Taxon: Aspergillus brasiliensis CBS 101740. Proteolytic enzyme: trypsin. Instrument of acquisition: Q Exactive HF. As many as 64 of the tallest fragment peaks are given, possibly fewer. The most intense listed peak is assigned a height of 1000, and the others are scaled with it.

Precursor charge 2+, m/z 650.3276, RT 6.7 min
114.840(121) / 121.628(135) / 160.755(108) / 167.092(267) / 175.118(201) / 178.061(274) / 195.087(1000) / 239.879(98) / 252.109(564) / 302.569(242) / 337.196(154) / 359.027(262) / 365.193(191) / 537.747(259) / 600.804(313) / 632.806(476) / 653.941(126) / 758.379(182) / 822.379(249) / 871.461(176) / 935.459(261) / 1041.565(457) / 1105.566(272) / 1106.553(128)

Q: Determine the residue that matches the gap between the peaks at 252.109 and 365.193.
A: A difference of 113.084 is observed; it matches leucine or isoleucine (L/I), residue mass 113.084.

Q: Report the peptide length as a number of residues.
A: It has 11 residues.

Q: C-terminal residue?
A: Arginine (R)

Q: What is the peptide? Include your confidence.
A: {"GHGLIEENM[+15.9949]KR": "99%"}

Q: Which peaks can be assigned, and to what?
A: [(195.09, "b2"), (252.11, "b3"), (1041.57, "y9-CH4SO"), (1105.57, "y9"), (167.09, "a2"), (935.46, "y7"), (822.38, "y6"), (175.12, "y1"), (365.19, "b4"), (758.38, "y6-CH4SO"), (871.46, "y7-CH4SO"), (337.20, "a4")]

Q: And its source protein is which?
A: Uncharacterized protein (ASPBRDRAFT_186543, A0A1L9U6M8), residues 202 to 212.

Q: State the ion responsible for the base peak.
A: Identity of m/z 195.087: b2 - the first 2 residues (GH), charge 1+.

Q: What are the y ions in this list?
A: y1, y6, y7 and y9.